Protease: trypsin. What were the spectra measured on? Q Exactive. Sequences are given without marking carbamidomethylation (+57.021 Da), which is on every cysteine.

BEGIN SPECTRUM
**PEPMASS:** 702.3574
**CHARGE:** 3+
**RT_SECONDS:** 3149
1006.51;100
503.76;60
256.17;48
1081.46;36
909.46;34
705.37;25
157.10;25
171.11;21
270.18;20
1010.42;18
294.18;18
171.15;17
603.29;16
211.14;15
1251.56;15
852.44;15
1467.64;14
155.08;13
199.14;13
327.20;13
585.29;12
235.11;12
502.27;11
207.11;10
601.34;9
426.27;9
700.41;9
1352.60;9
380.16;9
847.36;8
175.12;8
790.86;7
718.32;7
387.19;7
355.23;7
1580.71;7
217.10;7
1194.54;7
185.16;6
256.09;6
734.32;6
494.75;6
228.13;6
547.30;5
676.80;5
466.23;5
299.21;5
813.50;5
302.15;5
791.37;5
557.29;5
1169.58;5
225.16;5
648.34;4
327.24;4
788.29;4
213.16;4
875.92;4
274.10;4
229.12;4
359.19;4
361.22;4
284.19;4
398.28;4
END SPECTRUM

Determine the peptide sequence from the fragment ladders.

The precursor is at m/z 702.3574, its charge is 3+, and its neutral mass is 2104.050 Da.

The y-ion series, read from the C-terminus, with a start of 19.018 (water plus a proton):
y2 294.18: +275.16 = a gap that could be F + K
y4 466.23: +172.05 = a gap that could be D + G
y5 603.29: +137.06 = H
y6 718.32: +115.03 = D
y7 847.36: +129.04 = E
y8 1010.42: +163.06 = Y
y9 1081.46: +71.04 = A
y10 1194.54: +113.08 = L/I
y11 1251.56: +57.02 = G
y12 1352.60: +101.04 = T
y13 1467.64: +115.04 = D
y14 1580.71: +113.07 = L/I
What remains between the final y ion and the whole peptide (MH+)? 524.35 = a stretch of undetermined residues

For the b series, read from the N-terminus and start from a proton (1.007):
b ion 157.10: +156.09 = a gap that could be R, or G + V
b ion 256.17: +99.07 = V
b ion 355.23: +99.06 = V
b ion 426.27: +71.04 = A

Between the cleavages of b 426.27 and y 1580.71, by the precursor mass: 99.08 = V

So far the sequence reads {156.09}VVAVLDTGLAYEDH{172.05}{275.16}, with masses in place of the unread parts. Leu and Ile weigh the same, so both are written L.

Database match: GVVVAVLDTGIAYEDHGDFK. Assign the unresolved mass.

GV accounts for the 156.09 gap (calc. 156.090).
GD accounts for the 172.05 gap (calc. 172.048).
FK accounts for the 275.16 gap (calc. 275.163).
The whole peptide comes to 2104.048 Da, against 2104.050 measured.

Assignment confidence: high, 99%
What each peak is:
- b2, 157.10
- int. DTG-H2O, 256.09
- b3, 256.17
- int. VVA, 270.18
- int. DTG, 274.10
- y2, 294.18
- y5^2+, 302.15
- a4, 327.24
- b4, 355.23
- int. LDTG, 387.19
- a5, 398.28
- b5, 426.27
- y4, 466.23
- y5, 603.29
- y12^2+, 676.80
- y6, 718.32
- y13^2+, 734.32
- y14^2+, 790.86
- y7, 847.36
- y16^2+, 875.92
- y8, 1010.42
- y9, 1081.46
- y10, 1194.54
- y11, 1251.56
- y12, 1352.60
- y13, 1467.64
- y14, 1580.71
Looks chimeric with: AQHTGLLLGTGQLLVVGGVNR (3+), giving y1 175.12, y5 502.27, y6 601.34, y7 700.41, y8 813.50